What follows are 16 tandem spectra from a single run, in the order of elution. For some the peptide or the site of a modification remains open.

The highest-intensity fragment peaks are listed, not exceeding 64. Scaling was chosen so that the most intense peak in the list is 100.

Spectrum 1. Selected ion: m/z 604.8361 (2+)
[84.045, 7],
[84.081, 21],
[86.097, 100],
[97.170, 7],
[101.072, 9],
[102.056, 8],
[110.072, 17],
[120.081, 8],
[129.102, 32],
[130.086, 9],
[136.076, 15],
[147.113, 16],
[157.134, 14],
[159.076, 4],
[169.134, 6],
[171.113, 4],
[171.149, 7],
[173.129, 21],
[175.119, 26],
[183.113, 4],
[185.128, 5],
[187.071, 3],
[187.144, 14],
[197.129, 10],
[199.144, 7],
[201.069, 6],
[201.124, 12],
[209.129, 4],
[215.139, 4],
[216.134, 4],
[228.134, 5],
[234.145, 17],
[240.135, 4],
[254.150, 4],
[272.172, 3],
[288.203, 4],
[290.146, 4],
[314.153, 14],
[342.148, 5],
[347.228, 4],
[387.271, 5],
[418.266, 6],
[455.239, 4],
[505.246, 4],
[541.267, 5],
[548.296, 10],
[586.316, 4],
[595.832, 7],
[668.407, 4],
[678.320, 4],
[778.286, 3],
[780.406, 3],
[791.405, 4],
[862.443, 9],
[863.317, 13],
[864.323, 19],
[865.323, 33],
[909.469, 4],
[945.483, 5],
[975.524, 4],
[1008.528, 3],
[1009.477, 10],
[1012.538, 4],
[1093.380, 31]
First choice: [Delta:H(2)C(2)]-LGSQEHLAISK
Confidence: more likely than not
Marked peaks: y_1 at 147.113, y_2 at 234.145, y_3 at 347.228, y_4 at 418.266, y_6 at 668.407, y_9 at 1012.538, b_2 at 197.129, b_5 at 541.267, b_6 at 678.320, b_7 at 791.405, b_8 at 862.443, b_9 at 975.524, y_1-H2O at 129.102, y_1-NH3 at 130.086, y_2-H2O at 216.134, a_2 at 169.134, precursor-H2O^2 at 595.832, immonium E-H2O at 84.045, immonium K-NH3 at 84.081, immonium L/I at 86.097, immonium Q at 101.072, immonium E at 102.056, immonium H at 110.072

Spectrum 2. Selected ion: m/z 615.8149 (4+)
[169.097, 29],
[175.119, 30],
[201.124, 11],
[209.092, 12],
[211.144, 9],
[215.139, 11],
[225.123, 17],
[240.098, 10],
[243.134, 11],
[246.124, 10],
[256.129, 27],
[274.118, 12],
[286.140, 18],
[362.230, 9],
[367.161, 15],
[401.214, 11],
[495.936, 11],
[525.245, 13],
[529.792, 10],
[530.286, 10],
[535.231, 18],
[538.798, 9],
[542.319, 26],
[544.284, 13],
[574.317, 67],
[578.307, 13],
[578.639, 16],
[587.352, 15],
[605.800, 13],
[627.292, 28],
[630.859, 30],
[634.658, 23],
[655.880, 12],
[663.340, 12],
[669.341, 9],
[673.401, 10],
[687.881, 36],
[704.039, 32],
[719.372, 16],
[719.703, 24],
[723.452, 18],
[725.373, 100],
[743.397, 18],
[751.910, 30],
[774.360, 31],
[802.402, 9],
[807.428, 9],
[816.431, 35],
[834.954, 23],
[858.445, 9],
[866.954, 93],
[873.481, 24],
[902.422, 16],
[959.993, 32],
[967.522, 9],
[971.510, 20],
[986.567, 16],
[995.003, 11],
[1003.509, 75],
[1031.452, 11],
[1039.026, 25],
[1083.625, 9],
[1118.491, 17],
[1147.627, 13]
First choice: GVEPASWTEQNIAQM[Oxidation]KEQLKR via the M+1 peak
Confidence: almost certain
Marked peaks: y_1 at 175.119, y_5 at 673.401, y_8^2 at 538.798, y_9 at 1147.627, y_9^2 at 574.317, y_10^2 at 630.859, y_11^2 at 687.881, y_12^2 at 751.910, y_13^2 at 816.431, y_14^2 at 866.954, y_14^3 at 578.307, y_15^2 at 959.993, y_16^2 at 1003.509, y_16^3 at 669.341, y_17^2 at 1039.026, y_18^3 at 725.373, y_18^4 at 544.284, b_3 at 286.140, y_8-H2O^2 at 529.792, y_8-NH3^2 at 530.286, y_9-CH4SO at 1083.625, y_9-CH4SO^2 at 542.319, y_11-CH4SO^2 at 655.880, y_12-NH3^2 at 743.397, y_13-H2O^2 at 807.428, y_14-CH4SO^2 at 834.954, y_14-NH3^2 at 858.445, y_16-CH4SO^2 at 971.510, y_16-NH3^2 at 995.003, internal-PA at 169.097, internal-SW-CO at 246.124, internal-PAS at 256.129, internal-SW at 274.118, y_14^3 isotope at 578.639

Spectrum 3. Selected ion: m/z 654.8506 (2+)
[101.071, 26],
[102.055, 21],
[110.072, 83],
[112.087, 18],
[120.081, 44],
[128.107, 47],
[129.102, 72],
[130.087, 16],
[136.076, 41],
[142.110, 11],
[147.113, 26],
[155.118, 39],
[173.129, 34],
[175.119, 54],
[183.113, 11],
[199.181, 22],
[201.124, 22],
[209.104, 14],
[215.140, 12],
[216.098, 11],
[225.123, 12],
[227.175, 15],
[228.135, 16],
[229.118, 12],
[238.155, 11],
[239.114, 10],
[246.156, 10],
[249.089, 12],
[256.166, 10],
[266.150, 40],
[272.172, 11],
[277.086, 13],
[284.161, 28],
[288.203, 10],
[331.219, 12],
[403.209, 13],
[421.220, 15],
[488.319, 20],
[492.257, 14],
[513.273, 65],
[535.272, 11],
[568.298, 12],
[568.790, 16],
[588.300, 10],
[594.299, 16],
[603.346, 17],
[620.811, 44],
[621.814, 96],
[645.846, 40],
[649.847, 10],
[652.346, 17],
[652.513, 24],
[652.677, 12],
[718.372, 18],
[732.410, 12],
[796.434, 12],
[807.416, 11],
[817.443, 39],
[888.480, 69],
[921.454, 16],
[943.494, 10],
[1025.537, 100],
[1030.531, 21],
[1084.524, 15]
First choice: [Acetyl]-IQHAVDDLSLR
Confidence: more likely than not
Marked peaks: y_1 at 175.119, y_2 at 288.203, y_4 at 488.319, y_5 at 603.346, y_6 at 718.372, y_7 at 817.443, y_8 at 888.480, y_9 at 1025.537, y_9^2 at 513.273, b_2 at 284.161, b_3 at 421.220, b_4 at 492.257, y_10-H2O^2 at 568.298, y_10-NH3^2 at 568.790, b_2-H2O at 266.150, b_3-H2O at 403.209, a_1 at 128.107, a_2 at 256.166, precursor-H2O^2 at 645.846, internal-LS-CO at 173.129, internal-LS-H2O at 183.113, internal-LS at 201.124, internal-HA at 209.104, internal-DL at 229.118, immonium Q at 101.071, immonium H at 110.072, immonium R-NH3 at 112.087

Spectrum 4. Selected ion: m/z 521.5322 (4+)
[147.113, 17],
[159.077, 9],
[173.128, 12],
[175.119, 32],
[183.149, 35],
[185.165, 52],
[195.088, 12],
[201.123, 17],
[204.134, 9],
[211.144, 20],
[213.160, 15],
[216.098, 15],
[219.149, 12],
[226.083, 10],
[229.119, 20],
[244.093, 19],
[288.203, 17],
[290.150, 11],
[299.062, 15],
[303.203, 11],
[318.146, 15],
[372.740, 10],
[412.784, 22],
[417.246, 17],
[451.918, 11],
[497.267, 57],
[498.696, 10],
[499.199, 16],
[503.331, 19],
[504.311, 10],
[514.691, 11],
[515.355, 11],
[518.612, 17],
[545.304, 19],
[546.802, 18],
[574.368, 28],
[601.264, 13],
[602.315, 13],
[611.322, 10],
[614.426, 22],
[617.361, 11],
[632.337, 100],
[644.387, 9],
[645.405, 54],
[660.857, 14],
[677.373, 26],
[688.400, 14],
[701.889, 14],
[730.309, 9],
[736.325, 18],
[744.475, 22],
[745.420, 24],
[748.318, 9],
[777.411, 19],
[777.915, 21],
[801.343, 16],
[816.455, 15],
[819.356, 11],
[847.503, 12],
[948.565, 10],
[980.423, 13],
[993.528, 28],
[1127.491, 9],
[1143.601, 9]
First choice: LVW[Dioxidation]VPHENQGFVAASIKR
Confidence: about even
Marked peaks: y_1 at 175.119, y_4 at 503.331, y_5 at 574.368, y_6 at 645.405, y_7 at 744.475, y_7^2 at 372.740, y_9 at 948.565, y_14^2 at 777.411, y_14^3 at 518.612, b_2 at 213.160, a_2 at 185.165, y_14^2 isotope at 777.915

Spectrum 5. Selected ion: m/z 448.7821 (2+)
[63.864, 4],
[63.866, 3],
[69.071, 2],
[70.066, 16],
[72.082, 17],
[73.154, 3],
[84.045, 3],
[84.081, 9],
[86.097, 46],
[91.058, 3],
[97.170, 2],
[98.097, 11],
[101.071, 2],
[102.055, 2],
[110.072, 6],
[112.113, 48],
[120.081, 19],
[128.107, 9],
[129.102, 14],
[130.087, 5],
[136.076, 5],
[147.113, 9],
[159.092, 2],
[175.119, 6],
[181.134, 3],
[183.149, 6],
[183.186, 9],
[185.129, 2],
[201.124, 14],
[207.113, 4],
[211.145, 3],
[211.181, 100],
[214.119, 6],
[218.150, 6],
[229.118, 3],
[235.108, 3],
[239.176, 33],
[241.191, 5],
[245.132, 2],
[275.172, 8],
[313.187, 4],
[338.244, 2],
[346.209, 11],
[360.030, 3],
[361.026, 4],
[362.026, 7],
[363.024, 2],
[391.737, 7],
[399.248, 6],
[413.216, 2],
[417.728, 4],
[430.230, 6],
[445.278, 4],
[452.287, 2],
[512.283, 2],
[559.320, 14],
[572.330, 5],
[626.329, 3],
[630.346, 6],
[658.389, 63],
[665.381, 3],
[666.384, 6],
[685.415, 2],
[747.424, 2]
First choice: [Delta:H(2)C(2)]-VIVNVAGAK
Confidence: more likely than not
Marked peaks: y_1 at 147.113, y_2 at 218.150, y_3 at 275.172, y_4 at 346.209, y_5 at 445.278, y_6 at 559.320, y_7 at 658.389, b_2 at 239.176, b_3 at 338.244, b_4 at 452.287, y_1-H2O at 129.102, y_1-NH3 at 130.087, y_2-NH3 at 201.124, a_1 at 98.097, a_2 at 211.181, internal-VN at 214.119, internal-VNV at 313.187, immonium V at 72.082, immonium K-NH3 at 84.081, immonium L/I at 86.097

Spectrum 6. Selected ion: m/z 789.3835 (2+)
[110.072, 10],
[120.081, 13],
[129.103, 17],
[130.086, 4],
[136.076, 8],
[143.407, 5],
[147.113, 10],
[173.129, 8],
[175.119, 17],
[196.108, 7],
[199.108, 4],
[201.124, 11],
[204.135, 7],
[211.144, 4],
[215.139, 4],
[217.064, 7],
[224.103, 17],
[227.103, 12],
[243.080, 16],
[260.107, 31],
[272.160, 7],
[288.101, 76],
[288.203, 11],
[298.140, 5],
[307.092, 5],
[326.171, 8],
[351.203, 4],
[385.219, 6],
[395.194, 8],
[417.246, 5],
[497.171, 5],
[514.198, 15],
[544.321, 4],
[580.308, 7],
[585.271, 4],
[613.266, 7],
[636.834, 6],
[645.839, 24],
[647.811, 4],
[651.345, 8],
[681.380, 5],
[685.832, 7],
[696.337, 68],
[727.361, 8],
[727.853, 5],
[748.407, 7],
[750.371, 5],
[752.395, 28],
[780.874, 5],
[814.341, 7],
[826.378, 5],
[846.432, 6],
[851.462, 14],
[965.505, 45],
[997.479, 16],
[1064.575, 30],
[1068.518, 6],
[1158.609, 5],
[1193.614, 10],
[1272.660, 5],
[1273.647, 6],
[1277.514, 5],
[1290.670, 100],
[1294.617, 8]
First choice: [Acetyl]-MNPEVNVTAYELR
Confidence: more likely than not
Marked peaks: y_1 at 175.119, y_2 at 288.203, y_3 at 417.246, y_4 at 580.308, y_5 at 651.345, y_6 at 752.395, y_7 at 851.462, y_8 at 965.505, y_9 at 1064.575, y_10 at 1193.614, y_11 at 1290.670, y_11^2 at 645.839, b_2 at 288.101, b_4 at 514.198, b_5 at 613.266, b_7 at 826.378, y_11-H2O at 1272.660, y_11-NH3 at 1273.647, y_11-H2O^2 at 636.834, b_4-NH3 at 497.171, a_2 at 260.107, a_5 at 585.271, precursor-NH3^2 at 780.874, internal-VT-CO at 173.129, internal-PE-CO at 199.108, internal-VT at 201.124, internal-PE at 227.103, internal-VTA at 272.160, internal-PEV at 326.171, immonium Y at 136.076

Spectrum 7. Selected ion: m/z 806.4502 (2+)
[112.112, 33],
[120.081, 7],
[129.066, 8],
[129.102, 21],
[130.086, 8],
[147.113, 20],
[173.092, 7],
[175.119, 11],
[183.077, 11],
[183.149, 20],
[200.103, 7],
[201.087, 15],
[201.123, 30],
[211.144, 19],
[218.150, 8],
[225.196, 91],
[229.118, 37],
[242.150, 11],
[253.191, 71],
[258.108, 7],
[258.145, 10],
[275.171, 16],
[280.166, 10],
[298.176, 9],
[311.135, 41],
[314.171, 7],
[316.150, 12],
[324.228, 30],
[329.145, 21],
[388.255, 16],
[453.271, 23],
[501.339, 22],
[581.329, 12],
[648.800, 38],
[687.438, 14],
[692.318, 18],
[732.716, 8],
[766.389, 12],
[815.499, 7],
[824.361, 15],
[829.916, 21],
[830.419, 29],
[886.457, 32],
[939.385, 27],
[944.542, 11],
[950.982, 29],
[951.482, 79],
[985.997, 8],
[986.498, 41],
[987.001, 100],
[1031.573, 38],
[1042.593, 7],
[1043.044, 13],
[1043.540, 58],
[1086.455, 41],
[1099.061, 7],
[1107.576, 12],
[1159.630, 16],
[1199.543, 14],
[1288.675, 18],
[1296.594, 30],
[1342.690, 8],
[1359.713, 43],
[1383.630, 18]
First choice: [Delta:H(2)C(2)]-LLAEQSEQSVLLQK
Confidence: highly likely
Precursor mass error: -1.3 ppm
Marked peaks: y_1 at 147.113, y_2 at 275.171, y_3 at 388.255, y_4 at 501.339, y_6 at 687.438, y_7 at 815.499, y_8 at 944.542, y_9 at 1031.573, y_10 at 1159.630, y_11 at 1288.675, y_12 at 1359.713, b_2 at 253.191, b_3 at 324.228, b_4 at 453.271, b_5 at 581.329, y_1-H2O at 129.102, y_1-NH3 at 130.086, y_2-NH3 at 258.145, y_12-NH3 at 1342.690, a_1 at 112.112, a_2 at 225.196, internal-AEQ-H2O at 311.135, internal-LAE at 314.171, internal-AEQ at 329.145

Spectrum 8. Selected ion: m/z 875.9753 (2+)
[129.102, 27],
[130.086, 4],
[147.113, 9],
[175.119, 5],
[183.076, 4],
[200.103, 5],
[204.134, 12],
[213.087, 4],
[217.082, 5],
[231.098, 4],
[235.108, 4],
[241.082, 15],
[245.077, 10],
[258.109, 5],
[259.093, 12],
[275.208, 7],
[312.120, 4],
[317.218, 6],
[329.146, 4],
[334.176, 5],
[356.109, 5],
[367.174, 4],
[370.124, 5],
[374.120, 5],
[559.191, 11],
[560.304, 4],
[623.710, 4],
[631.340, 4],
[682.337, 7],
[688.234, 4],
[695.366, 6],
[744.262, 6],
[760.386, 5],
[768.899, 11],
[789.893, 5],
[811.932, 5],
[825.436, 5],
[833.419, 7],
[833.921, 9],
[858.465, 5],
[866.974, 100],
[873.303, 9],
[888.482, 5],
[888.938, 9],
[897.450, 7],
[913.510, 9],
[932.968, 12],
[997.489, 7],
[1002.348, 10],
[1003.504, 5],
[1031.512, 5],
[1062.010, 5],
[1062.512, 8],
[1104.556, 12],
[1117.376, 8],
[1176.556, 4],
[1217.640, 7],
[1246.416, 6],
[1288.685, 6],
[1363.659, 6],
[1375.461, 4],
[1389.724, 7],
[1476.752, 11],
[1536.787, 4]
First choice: no confident match

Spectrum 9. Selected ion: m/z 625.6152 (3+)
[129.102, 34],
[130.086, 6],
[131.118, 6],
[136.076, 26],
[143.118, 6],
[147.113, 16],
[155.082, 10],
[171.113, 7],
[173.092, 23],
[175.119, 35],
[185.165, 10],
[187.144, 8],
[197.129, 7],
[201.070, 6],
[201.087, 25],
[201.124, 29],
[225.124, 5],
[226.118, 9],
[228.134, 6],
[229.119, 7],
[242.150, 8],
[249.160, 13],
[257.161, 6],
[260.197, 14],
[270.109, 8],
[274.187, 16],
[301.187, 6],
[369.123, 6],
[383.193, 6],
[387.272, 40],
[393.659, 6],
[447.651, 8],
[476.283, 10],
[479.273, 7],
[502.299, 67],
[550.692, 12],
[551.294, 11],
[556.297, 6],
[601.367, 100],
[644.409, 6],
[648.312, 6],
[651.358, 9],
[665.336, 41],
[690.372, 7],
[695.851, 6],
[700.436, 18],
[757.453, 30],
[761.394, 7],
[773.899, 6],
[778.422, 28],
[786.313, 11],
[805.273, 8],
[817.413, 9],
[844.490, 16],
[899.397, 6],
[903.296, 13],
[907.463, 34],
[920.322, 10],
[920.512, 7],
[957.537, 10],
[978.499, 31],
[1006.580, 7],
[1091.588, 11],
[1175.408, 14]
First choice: YLESLEDQSGVVDLVR + an iron(III) ion in place of three protons (+52.911 Da) (site open)
Confidence: highly likely
Marked peaks: y_1 at 175.119, y_2 at 274.187, y_3 at 387.272, y_4 at 502.299, y_5 at 601.367, y_5^2 at 301.187, y_6 at 700.436, y_7 at 757.453, y_8 at 844.490, b_7 at 903.296, b_10 at 1175.408, y_2-NH3 at 257.161, a_2 at 249.160, internal-SL at 201.124, internal-DL at 229.119, immonium Y at 136.076

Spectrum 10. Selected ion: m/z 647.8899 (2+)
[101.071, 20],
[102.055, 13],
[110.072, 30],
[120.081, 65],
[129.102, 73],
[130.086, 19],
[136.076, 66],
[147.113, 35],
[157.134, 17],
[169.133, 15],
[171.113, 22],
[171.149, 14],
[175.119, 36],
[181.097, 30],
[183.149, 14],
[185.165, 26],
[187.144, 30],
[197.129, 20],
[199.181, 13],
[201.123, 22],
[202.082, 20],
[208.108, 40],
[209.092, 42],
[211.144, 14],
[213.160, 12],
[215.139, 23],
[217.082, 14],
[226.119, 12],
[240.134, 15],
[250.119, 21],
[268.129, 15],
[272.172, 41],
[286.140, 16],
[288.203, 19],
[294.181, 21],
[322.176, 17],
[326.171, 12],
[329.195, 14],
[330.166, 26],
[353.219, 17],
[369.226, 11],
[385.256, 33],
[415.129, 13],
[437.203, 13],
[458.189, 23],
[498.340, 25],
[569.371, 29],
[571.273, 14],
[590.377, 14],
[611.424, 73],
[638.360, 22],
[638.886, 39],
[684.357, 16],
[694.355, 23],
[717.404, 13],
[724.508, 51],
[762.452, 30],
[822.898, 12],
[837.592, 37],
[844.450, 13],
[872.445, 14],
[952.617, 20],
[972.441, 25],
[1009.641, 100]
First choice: [Acetyl]-DKGDLILIIPR
Confidence: highly likely
Precursor mass error: -0.3 ppm
Marked peaks: y_1 at 175.119, y_2 at 272.172, y_3 at 385.256, y_4 at 498.340, y_5 at 611.424, y_6 at 724.508, y_7 at 837.592, y_8 at 952.617, y_9 at 1009.641, y_10^2 at 569.371, b_2 at 286.140, b_4 at 458.189, b_5 at 571.273, b_6 at 684.357, b_2-H2O at 268.129, precursor-H2O^2 at 638.886

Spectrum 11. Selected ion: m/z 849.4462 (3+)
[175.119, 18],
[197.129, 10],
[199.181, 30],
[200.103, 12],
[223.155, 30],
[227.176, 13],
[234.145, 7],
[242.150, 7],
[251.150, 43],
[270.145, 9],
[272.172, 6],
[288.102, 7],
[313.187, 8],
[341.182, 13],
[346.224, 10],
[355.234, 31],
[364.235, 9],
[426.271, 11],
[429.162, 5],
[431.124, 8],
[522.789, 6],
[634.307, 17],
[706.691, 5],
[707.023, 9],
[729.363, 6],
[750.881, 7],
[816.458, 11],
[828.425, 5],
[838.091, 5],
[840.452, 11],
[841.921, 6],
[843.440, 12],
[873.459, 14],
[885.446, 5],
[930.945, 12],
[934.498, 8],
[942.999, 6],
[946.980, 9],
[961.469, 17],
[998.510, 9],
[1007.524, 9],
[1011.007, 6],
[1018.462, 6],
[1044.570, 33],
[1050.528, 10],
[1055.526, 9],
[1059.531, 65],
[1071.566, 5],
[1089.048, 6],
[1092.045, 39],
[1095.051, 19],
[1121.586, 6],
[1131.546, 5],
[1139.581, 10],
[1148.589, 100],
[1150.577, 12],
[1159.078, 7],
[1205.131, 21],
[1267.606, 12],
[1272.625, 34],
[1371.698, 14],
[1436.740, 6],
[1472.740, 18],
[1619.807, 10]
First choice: LIQAPVGSSAFTVC[Nethylmaleimide]PTAETLKER via the M+3 peak
Confidence: almost certain
Marked peaks: y_1 at 175.119, y_9 at 1044.570, y_9^2 at 522.789, y_10 at 1272.625, y_11 at 1371.698, y_12 at 1472.740, y_13 at 1619.807, y_17^2 at 961.469, y_18^2 at 1011.007, y_19^2 at 1059.531, y_20^2 at 1095.051, y_21^2 at 1159.078, b_2 at 227.176, b_3 at 355.234, b_4 at 426.271, y_19-H2O^2 at 1050.528, a_2 at 199.181, internal-PTA at 270.145, internal-IQA at 313.187, internal-PVGS at 341.182

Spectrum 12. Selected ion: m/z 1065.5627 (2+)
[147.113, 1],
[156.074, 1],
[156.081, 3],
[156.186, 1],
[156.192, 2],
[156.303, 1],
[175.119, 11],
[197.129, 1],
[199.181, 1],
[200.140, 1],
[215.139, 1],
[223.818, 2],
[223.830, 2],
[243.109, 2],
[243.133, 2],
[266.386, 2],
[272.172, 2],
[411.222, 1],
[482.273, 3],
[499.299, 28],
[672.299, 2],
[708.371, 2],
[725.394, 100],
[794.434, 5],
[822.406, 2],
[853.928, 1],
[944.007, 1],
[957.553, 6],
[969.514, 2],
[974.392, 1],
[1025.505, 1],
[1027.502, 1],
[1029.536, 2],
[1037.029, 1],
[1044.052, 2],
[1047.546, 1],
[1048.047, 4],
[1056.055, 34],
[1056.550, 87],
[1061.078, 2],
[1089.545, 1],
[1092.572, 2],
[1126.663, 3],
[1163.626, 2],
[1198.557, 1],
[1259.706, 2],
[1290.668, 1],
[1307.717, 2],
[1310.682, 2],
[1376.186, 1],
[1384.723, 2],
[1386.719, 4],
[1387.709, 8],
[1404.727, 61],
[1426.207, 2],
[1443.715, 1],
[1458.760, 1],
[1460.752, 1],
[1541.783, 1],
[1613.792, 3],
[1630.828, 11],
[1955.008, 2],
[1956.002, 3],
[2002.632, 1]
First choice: QNIGEFLFALRDPEPQVR via the M+1 peak
Confidence: highly likely
Marked peaks: y_1 at 175.119, y_4 at 499.299, y_6 at 725.394, y_13^2 at 794.434, y_16^2 at 944.007, b_2 at 243.109, b_12 at 1404.727, b_14 at 1630.828, b_17 at 1955.008, y_4-NH3 at 482.273, y_6-NH3 at 708.371, y_7-H2O at 822.406, y_9-NH3 at 1092.572, y_10-NH3 at 1163.626, y_11-NH3 at 1310.682, b_6-NH3 at 672.299, b_12-H2O at 1386.719, b_12-NH3 at 1387.709, b_14-NH3 at 1613.792, precursor-H2O^2 at 1056.055, precursor-NH3^2 at 1056.550, b_17 isotope at 1956.002

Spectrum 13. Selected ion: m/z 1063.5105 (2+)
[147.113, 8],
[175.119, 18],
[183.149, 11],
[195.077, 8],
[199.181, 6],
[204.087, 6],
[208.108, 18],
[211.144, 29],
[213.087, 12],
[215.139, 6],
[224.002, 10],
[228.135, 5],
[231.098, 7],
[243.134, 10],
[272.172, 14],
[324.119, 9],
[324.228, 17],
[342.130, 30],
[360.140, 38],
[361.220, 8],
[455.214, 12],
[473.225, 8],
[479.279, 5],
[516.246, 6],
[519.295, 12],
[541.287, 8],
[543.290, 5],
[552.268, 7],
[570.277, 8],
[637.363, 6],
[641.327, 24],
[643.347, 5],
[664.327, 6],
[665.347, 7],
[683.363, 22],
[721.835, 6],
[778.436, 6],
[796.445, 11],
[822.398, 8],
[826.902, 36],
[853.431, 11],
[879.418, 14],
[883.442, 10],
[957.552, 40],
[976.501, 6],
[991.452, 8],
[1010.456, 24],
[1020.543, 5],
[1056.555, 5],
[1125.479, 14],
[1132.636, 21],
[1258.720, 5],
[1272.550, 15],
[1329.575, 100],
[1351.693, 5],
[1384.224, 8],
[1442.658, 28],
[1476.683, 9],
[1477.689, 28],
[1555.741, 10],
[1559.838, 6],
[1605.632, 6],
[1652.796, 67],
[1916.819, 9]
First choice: ETELPLIGFDMGGTSTDVSR via the M+1 peak
Confidence: almost certain
Marked peaks: y_1 at 175.119, y_3 at 361.220, y_6 at 664.327, y_8 at 822.398, y_9 at 879.418, y_10 at 1010.456, y_11 at 1125.479, y_12 at 1272.550, y_13 at 1329.575, y_14 at 1442.658, y_14^2 at 721.835, y_15 at 1555.741, y_16 at 1652.796, y_16^2 at 826.902, y_17^2 at 883.442, b_2 at 231.098, b_3 at 360.140, b_4 at 473.225, b_5 at 570.277, b_6 at 683.363, b_7 at 796.445, b_2-H2O at 213.087, b_3-H2O at 342.130, b_4-H2O at 455.214, b_5-H2O at 552.268, b_6-H2O at 665.347, b_7-H2O at 778.436, internal-LP-CO at 183.149, internal-LP at 211.144, internal-EL-CO at 215.139, internal-EL at 243.134, internal-LPL at 324.228, internal-PLIGFD at 643.347

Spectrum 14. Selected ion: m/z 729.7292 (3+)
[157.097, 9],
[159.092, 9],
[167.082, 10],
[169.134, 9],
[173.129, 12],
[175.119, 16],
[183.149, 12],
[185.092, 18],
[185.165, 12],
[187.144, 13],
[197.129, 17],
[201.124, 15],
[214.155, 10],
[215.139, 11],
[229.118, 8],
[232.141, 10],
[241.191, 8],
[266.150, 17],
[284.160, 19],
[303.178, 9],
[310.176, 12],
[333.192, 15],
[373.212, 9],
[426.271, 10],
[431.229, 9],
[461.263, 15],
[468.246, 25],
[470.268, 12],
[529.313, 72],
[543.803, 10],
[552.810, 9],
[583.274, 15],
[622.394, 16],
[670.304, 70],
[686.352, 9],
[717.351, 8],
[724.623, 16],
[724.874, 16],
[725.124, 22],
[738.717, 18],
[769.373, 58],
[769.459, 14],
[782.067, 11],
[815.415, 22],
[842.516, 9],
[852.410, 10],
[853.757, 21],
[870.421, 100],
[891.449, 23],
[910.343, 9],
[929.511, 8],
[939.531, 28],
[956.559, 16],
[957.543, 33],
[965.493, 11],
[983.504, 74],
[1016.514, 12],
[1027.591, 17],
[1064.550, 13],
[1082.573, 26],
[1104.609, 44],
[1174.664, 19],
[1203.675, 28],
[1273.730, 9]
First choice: KPISPVFSTFVLTVSDGTYK via the M+1 peak
Confidence: almost certain
Marked peaks: y_2 at 310.176, y_4 at 468.246, y_5 at 583.274, y_6 at 670.304, y_7 at 769.373, y_8 at 870.421, y_9 at 983.504, y_10 at 1082.573, b_4 at 426.271, b_6 at 622.394, b_7 at 769.459, b_9 at 957.543, b_10 at 1104.609, b_10^2 at 552.810, b_11 at 1203.675, y_8-H2O at 852.410, y_9-H2O at 965.493, b_9-H2O at 939.531, b_9-H2O^2 at 470.268, b_10-H2O^2 at 543.803, internal-SP-CO at 157.097, internal-SP-H2O at 167.082, internal-PV-CO at 169.134, internal-IS-CO at 173.129, internal-SP at 185.092, internal-LT-CO at 187.144, internal-PV at 197.129, internal-IS at 201.124, internal-LT at 215.139, internal-SPV-H2O at 266.150, internal-SPV at 284.160, internal-SPVF at 431.229

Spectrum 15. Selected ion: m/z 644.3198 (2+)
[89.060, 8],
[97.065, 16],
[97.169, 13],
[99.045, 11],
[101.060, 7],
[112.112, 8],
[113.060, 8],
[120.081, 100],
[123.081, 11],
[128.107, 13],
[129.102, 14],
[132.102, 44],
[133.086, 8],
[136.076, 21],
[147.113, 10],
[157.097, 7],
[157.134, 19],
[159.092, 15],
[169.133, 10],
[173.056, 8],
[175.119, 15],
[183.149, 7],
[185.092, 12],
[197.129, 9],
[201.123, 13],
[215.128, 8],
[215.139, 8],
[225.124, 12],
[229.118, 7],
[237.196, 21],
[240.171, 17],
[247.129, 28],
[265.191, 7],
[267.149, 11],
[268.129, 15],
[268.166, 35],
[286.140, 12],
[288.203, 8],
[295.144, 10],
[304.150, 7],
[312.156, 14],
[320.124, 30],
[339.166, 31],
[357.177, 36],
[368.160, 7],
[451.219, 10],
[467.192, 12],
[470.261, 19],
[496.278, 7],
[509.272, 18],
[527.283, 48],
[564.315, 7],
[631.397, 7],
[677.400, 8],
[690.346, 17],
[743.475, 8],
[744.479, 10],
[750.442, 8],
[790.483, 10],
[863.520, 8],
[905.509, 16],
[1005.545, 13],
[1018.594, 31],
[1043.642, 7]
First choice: [Acetyl]-AATALGYFFGDI
Confidence: highly likely
Precursor mass error: +5.2 ppm
Marked peaks: y_1 at 132.102, y_2 at 247.129, y_3 at 304.150, y_4 at 451.219, b_2 at 185.092, b_3 at 286.140, b_4 at 357.177, b_5 at 470.261, b_6 at 527.283, b_7 at 690.346, y_2-H2O at 229.118, b_3-H2O at 268.129, b_4-H2O at 339.166, b_6-H2O at 509.272, a_2 at 157.097, internal-GD at 173.056, internal-FF-CO at 267.149, internal-FF at 295.144, internal-FGD at 320.124, internal-GYF at 368.160, internal-FFGD at 467.192, immonium F at 120.081, immonium Y at 136.076

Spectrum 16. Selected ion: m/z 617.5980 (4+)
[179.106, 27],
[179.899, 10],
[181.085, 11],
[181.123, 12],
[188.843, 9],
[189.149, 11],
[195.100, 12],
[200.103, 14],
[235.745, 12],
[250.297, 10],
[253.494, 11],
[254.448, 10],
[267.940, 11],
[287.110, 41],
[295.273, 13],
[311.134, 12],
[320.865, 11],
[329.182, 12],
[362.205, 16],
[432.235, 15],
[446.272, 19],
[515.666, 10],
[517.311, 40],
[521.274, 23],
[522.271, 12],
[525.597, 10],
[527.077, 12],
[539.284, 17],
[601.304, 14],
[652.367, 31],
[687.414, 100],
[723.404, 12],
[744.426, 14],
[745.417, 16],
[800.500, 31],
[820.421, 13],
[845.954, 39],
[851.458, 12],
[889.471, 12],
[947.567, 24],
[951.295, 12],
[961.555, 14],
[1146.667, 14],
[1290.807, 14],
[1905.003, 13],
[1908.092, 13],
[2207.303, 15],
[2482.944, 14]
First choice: EQAPLIAQAGDLIAQFLGLATGLR via the M+1 peak
Confidence: highly likely
Marked peaks: y_4 at 446.272, y_5 at 517.311, y_7 at 687.414, y_8 at 800.500, y_9 at 947.567, y_11 at 1146.667, y_14^2 at 744.426, b_5 at 539.284, b_6 at 652.367, b_7 at 723.404, b_8 at 851.458, b_3-H2O at 311.134, b_5-H2O at 521.274, internal-QA at 200.103

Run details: Organism(s): Drosophila melanogaster. Recorded for this sample: strain: S2R+; material: cells; genotype: control knockdown (lacZ dsRNA). The digest was prepared with trypsin. Note that the data were acquired on Q Exactive Plus with HCD fragmentation.